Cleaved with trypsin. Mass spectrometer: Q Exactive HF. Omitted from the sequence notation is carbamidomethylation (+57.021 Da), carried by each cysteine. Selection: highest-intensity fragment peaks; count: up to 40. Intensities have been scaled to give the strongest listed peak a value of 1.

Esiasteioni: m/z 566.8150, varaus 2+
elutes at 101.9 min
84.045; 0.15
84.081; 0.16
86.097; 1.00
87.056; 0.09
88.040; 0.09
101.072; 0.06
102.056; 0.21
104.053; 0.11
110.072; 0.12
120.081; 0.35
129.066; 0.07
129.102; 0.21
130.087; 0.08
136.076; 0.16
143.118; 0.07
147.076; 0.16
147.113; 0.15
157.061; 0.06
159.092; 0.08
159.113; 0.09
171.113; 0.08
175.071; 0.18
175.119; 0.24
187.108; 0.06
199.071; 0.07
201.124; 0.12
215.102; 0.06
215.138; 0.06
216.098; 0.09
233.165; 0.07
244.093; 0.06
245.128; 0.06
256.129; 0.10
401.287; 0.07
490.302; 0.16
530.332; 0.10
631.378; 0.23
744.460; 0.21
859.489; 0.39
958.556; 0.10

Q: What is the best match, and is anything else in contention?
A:
* SSVDLTELIR | very strong

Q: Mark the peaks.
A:
ion	m/z
y(1)	175.119
y(3)	401.287
y(4)	530.332
y(5)	631.378
y(6)	744.460
y(7)	859.489
y(8)	958.556
b(2)	175.071
b(2)-H2O	157.061
b(3)-H2O	256.129
a(2)	147.076
int(SV-CO)	159.113
int(SV)	187.108
int(VD)	215.102
int(LT)	215.138
Imm-E-H2O	84.045
Imm-L/I	86.097
Imm-D	88.040
Imm-E	102.056

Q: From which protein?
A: C2 NT-type domain-containing protein (LOC100793119, K7L517), residues 222 to 231 (shared; other genes: 1).

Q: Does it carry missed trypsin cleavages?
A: It has none.